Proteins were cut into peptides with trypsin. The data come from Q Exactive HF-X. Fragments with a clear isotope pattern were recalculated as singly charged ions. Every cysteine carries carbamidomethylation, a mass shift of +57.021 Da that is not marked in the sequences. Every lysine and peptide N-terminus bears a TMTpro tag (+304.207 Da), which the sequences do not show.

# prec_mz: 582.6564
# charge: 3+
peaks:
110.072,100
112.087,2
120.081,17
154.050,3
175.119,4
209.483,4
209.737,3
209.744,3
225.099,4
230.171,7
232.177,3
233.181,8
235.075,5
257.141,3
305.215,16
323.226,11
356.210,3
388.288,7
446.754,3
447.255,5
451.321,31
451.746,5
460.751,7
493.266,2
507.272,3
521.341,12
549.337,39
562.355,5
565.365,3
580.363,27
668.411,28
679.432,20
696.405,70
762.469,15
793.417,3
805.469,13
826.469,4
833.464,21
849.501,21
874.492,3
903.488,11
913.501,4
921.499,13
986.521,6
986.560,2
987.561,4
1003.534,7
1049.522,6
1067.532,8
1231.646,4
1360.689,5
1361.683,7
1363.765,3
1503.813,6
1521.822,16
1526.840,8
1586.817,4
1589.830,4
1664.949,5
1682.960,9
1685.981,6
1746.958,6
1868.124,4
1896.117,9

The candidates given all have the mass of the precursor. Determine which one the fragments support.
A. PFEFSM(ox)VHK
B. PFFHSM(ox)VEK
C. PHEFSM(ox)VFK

Choice B, PFFHSM(ox)VEK.

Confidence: very strong, 99%
Interpreted peaks: 110.072 H immonium; 120.081 F immonium; 225.099 internal HS; 235.075 internal SM(ox); 305.215 tag ion; 451.321 y1; 451.746 b5-H2O 2+; 460.751 b5 2+; 521.341 a2; 549.337 b2; 562.355 y2-H2O; 580.363 y2; 668.411 a3; 679.432 y3; 696.405 b3; 762.469 y4-CH4SO; 805.469 a4; 826.469 y4; 833.464 b4; 849.501 y5-CH4SO; 913.501 y5; 986.560 y6-CH4SO; 1003.534 b6-CH4SO; 1049.522 b6-H2O; 1067.532 b6; 1231.646 b8-CH4SO